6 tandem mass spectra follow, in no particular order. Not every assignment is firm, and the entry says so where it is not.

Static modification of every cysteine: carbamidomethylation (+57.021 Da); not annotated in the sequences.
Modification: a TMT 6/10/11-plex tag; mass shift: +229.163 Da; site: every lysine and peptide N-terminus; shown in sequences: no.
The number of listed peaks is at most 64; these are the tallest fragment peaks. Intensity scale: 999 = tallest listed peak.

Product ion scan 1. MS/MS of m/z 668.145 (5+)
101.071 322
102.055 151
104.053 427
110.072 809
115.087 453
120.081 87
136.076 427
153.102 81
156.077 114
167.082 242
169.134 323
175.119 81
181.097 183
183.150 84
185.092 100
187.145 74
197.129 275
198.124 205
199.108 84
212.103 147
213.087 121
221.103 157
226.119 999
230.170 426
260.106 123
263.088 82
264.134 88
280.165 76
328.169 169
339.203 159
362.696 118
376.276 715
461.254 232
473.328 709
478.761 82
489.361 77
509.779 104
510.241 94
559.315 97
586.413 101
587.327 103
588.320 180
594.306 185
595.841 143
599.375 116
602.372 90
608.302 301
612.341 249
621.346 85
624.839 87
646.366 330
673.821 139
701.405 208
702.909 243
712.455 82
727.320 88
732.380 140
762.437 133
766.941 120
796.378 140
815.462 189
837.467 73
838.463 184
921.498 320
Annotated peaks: 376.28 is y1; 473.33 is y2; 602.37 is y3; 595.84 is y8²⁺; 646.37 is y9²⁺; 702.91 is y10²⁺; 766.94 is y11²⁺; 815.46 is y12²⁺; 588.32 is b3; 701.41 is b4; 838.46 is b5; 510.24 is b6²⁺; 608.30 is b8²⁺; 673.82 is b9²⁺; 587.33 is y8-NH3²⁺; 921.50 is b6-H3PO4; 461.25 is b6-H3PO4²⁺; 509.78 is b7-H3PO4²⁺; 559.32 is b8-H3PO4²⁺; 624.84 is b9-H3PO4²⁺; 169.13 is int PV-CO; 181.10 is int TP-H2O; 197.13 is int PV; 198.12 is int PQ-CO; 199.11 is int TP; 226.12 is int PQ; 260.11 is int MQ; 263.09 is int MM; 328.17 is int PVM; 339.20 is int PQL; 101.07 is immonium Q; 102.06 is immonium E; 104.05 is immonium M; 110.07 is immonium H; 230.17 is tag ion
Best candidate: EQTLHT(ph)PVMMQTPQLTSTIMREPK selected as M+1 (prob. 98%)
Mods: phosphorylation on T6

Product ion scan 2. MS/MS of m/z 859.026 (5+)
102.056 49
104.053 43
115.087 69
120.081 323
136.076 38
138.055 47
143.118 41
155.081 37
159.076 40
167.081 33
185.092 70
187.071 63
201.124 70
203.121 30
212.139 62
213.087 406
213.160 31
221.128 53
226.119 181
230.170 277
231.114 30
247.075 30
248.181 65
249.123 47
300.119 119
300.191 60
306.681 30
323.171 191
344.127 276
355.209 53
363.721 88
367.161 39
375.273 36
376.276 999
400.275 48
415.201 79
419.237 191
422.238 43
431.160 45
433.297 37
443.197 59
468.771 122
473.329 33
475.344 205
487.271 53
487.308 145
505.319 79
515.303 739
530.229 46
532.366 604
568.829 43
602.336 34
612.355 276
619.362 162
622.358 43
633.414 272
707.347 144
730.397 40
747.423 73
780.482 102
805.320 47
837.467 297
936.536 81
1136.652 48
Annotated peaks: no assignments
Best candidate: none found

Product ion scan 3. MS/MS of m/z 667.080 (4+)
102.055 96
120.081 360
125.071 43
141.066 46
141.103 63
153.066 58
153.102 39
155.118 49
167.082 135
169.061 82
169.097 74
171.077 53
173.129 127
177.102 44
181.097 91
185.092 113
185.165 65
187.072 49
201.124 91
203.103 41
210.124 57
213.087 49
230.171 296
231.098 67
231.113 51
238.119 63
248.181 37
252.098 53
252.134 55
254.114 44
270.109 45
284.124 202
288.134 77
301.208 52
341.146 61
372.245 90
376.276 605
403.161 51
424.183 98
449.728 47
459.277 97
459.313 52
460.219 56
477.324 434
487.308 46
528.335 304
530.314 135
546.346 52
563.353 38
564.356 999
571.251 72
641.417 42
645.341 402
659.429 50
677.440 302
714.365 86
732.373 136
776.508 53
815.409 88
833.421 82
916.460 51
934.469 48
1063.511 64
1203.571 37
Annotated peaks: 376.28 is y1; 477.32 is y2; 564.36 is y3; 677.44 is y4; 776.51 is y5; 301.21 is b1; 372.25 is b2; 459.28 is b3; 530.31 is b4; 645.34 is b5; 732.37 is b6; 833.42 is b7; 934.47 is b8; 1063.51 is b9; 459.31 is y2-H2O; 546.35 is y3-H2O; 659.43 is y4-H2O; 714.37 is b6-H2O; 815.41 is b7-H2O; 916.46 is b8-H2O; 1203.57 is b11-H3PO4; 141.10 is int PA-CO; 169.10 is int PA; 173.13 is int TV-CO; 185.09 is int TT-H2O; 187.07 is int AD; 201.12 is int TV; 203.10 is int TT; 213.09 is int TE-H2O; 231.10 is int TE; 284.12 is int PAD; 341.15 is int PADG; 102.06 is immonium E; 120.08 is immonium F; 230.17 is tag ion
Best candidate: AASADSTTEGT(ph)PADGFTVLSTK (prob. 80%); AASADSTTEGTPADGFT(ph)VLSTK (prob. 15%)
The doubt is over which residue is modified.

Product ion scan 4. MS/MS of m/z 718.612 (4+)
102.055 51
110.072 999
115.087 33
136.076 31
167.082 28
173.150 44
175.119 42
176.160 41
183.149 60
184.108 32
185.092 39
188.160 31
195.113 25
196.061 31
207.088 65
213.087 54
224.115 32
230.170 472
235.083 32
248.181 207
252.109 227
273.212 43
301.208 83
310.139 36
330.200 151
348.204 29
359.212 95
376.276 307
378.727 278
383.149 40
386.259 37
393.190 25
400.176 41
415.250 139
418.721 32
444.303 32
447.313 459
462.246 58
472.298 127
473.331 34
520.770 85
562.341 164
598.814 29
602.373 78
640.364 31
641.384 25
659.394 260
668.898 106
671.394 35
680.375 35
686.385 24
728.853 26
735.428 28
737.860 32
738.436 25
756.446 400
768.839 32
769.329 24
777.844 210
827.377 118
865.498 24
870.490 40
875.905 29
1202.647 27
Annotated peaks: 376.28 is y1; 447.31 is y2; 562.34 is y3; 659.39 is y4; 330.20 is y4²⁺; 756.45 is y5; 378.73 is y5²⁺; 870.49 is y6; 301.21 is b1; 415.25 is b2; 640.36 is b4; 520.77 is b7²⁺; 598.81 is b9²⁺; 777.84 is b11²⁺; 827.38 is b12²⁺; 875.91 is b13²⁺; 641.38 is y4-H2O; 738.44 is y5-H2O; 768.84 is b11-H2O²⁺; 769.33 is b11-NH3²⁺; 273.21 is a1; 185.09 is int PD-CO; 195.11 is int PP; 213.09 is int PD; 224.12 is int HN-CO; 252.11 is int HN; 310.14 is int PPD; 348.20 is int PLH; 462.25 is int PLHN; 102.06 is immonium E; 110.07 is immonium H; 136.08 is immonium Y; 230.17 is tag ion
Best candidate: ANPQERDGVY(ph)DVPLHNPPDAK selected as M+1 (prob. 99%)
Mods: phosphorylation on Y10

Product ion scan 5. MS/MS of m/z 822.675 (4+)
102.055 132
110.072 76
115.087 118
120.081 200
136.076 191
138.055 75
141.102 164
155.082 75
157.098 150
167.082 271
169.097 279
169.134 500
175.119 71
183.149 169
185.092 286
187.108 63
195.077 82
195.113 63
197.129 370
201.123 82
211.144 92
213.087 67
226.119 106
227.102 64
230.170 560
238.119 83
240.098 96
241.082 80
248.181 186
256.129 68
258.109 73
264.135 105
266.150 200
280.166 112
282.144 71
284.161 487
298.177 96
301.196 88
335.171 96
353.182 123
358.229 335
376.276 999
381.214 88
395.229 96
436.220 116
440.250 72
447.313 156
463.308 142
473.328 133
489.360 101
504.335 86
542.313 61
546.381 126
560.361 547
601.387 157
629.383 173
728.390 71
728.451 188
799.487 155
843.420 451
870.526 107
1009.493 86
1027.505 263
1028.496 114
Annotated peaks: no assignments
Best candidate: unknown

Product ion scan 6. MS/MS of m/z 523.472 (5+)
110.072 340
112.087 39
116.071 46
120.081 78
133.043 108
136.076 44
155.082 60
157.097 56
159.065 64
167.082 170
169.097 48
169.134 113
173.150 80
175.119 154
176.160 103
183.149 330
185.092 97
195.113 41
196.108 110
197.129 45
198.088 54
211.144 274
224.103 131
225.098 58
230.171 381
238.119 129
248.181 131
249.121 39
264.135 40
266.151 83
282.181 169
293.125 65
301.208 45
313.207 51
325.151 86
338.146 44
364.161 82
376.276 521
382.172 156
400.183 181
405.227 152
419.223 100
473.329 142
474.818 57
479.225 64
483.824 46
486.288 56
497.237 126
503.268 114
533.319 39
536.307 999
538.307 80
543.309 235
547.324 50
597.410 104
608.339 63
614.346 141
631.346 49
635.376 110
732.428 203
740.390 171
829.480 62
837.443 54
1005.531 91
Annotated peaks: no assignments
Best candidate: unknown

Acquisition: The analysed material came from Homo sapiens. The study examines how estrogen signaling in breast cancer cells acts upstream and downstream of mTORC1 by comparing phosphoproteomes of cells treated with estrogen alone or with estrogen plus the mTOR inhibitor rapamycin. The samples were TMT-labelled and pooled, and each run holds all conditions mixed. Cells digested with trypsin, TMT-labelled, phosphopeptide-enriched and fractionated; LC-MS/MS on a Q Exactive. MS used: Q Exactive.